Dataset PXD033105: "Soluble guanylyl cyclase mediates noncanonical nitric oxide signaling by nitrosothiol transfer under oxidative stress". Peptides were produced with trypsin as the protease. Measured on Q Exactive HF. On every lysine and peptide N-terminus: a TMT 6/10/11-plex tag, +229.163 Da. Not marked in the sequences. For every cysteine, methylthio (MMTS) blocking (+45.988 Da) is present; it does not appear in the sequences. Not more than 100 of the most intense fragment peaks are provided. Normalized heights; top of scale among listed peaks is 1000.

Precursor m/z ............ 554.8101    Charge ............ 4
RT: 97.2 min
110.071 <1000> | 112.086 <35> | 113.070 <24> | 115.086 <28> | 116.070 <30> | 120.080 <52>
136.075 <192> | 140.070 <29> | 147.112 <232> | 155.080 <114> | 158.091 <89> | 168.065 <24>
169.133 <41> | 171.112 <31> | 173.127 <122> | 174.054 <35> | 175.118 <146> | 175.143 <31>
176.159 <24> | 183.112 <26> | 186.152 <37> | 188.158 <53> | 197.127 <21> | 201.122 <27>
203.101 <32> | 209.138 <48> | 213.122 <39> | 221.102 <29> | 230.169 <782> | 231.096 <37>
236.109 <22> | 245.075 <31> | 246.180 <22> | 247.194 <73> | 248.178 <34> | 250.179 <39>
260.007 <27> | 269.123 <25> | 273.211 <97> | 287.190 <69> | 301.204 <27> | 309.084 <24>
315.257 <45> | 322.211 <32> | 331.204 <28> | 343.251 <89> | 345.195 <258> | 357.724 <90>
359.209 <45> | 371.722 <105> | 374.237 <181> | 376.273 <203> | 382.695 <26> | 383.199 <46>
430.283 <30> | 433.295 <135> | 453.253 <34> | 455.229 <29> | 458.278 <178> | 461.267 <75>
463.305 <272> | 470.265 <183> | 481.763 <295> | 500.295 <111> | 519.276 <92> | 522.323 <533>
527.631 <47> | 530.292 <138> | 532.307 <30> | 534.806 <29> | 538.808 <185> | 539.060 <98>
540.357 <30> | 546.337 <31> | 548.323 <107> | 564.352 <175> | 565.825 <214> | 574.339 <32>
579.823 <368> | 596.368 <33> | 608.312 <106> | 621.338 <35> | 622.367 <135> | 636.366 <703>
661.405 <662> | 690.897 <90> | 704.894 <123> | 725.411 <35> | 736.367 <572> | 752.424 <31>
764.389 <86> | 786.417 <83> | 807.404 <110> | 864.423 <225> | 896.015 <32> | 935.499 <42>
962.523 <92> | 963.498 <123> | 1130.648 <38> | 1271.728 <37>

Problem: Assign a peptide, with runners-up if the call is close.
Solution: LRNEYGPVLHM[Oxidation]PTSK [high, 99%]

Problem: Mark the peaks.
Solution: y1 376.273 | y2 463.305 | y3 564.352 | y4 661.405 | y4++ 331.204 | b1 343.251 | b2++ 250.179 | b4++ 371.722 | b5++ 453.253 | b6 962.523 | b6++ 481.763 | b7++ 530.292 | b8++ 579.823 | b9 1271.728 | b9++ 636.366 | b10++ 704.894 | b10+++ 470.265 | b11+++ 519.276 | y3-H2O 546.337 | b3-NH3 596.368 | b4-NH3 725.411 | a1 315.257 | prec-CH4SO++++ 538.808 | internal GP 155.080 | internal PV-CO 169.133 | internal PV 197.127 | imm H 110.071 | imm R-NH3 112.086 | imm Y 136.075 | whole tag 230.169 | prec-CH4SO++++ 13C 539.060

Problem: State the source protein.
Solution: Pleiotropic regulator 1 (Plrg1, Q922V4, Mus musculus), residues 48 to 62; number of other genes with the same peptide: 1.

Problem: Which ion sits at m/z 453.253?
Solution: The peak at m/z 453.253 is assigned to b5++, which represents the first 5 residues (LRNEY), charge 2+.